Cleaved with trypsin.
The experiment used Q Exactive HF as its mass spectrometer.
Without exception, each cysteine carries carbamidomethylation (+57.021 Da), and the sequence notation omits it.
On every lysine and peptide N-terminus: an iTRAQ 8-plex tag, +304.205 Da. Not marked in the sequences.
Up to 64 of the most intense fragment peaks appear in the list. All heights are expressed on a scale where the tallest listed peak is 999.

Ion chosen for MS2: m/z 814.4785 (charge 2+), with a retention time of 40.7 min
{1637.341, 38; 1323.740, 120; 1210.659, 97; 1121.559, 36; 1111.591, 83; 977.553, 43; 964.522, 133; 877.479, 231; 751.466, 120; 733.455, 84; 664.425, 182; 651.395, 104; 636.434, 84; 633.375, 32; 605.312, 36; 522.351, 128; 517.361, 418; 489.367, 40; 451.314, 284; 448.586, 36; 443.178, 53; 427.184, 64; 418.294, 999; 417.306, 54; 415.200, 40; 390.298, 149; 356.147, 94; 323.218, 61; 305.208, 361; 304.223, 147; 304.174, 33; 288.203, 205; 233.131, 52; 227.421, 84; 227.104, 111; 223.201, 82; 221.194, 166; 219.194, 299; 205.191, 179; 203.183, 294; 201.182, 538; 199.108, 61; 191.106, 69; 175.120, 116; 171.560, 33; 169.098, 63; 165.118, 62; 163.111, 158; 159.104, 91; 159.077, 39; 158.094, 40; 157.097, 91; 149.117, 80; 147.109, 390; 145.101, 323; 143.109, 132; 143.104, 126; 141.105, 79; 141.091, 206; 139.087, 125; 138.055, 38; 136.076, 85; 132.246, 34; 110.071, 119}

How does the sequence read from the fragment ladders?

Given a precursor m/z of 814.4785 and a charge of 2+, the neutral mass equals 1626.942 Da.

y series | from C-terminus | start H2O + H+ (19.018):
y1 451.314: +432.296 = K(+304.21)
y2 522.351: +71.037 = A
y3 651.395: +129.044 = E
y5 877.479: +226.084 = perhaps E + P (order unknown)
y6 964.522: +87.043 = S
y7 1111.591: +147.069 = F
y8 1210.659: +99.068 = V
MH+ - last y ion: 417.29 = L/I with the terminal +304.21

b ladder, starting at 1.007 for a proton, read from the N-terminus:
b1 418.294: +417.287 = L/I with the terminal +304.21
b2 517.361: +99.067 = V
b3 664.425: +147.064 = F
b4 751.466: +87.041 = S
b6 977.553: +226.087 = perhaps E + P (order unknown)
Last b ion to MH+ minus water: 632.39 = a stretch of undetermined residues

Putting the steps together: LVFS<226.087>EAK. This is not a full sequence. Leu and Ile weigh the same, so both are written L.

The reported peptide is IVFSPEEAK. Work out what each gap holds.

Gap 226.087 -> PE (226.095)
The whole peptide comes to 1626.944 Da, against 1626.942 measured.

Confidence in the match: 99%
Labelled peaks:
intact tag	305.208
a1	390.298
b1	418.294
y1	451.314
a2	489.367
b2	517.361
y2	522.351
y3-H2O	633.375
a3	636.434
y3	651.395
b3	664.425
b4-H2O	733.455
b4	751.466
y5	877.479
y6	964.522
b6	977.553
y7	1111.591
y8	1210.659